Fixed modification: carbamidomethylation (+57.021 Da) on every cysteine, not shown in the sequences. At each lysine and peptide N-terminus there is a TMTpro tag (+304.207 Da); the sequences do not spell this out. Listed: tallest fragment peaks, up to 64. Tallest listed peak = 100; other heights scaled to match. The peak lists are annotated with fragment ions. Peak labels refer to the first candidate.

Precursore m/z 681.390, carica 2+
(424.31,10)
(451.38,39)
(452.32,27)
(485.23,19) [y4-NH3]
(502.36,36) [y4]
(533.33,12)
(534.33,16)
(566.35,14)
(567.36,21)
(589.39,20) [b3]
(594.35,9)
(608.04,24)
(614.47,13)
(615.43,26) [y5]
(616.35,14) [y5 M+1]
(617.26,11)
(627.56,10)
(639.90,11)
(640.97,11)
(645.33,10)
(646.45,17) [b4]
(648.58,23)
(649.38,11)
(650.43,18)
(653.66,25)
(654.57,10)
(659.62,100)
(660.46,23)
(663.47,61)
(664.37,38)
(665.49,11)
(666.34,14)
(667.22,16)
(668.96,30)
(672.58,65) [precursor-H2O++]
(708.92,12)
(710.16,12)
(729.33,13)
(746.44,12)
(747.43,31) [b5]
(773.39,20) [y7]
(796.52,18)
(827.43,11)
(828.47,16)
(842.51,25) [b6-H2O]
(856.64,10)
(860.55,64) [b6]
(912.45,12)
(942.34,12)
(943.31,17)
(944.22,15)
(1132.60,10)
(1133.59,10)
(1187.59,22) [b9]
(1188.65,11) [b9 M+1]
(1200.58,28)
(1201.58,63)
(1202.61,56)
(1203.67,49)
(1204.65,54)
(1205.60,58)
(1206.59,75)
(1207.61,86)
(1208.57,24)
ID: GNLGTIPTER
Probability correct: 99%
Monoisotopic mass: 1360.7635 Da
Backbone bonds with an ion: 5 of 9
Species: Homo sapiens

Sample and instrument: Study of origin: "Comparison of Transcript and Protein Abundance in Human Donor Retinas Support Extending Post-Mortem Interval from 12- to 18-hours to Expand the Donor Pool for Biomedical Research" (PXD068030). Material from Homo sapiens was analysed. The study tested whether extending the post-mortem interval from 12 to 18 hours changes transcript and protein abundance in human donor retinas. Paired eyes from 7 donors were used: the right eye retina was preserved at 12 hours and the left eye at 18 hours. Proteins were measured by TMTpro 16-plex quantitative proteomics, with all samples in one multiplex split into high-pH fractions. Sample details: material: retina (macular punch inferior to fovea); mixed in multiplex: post-mortem interval 12 h and 18 h, 7 donors; fraction: high pH fraction 21% acetonitrile. The digestion used trypsin. The fragmentation method was CID, and the measurements were made on Orbitrap Eclipse. The fragment scans are low resolution (about ±0.5 m/z).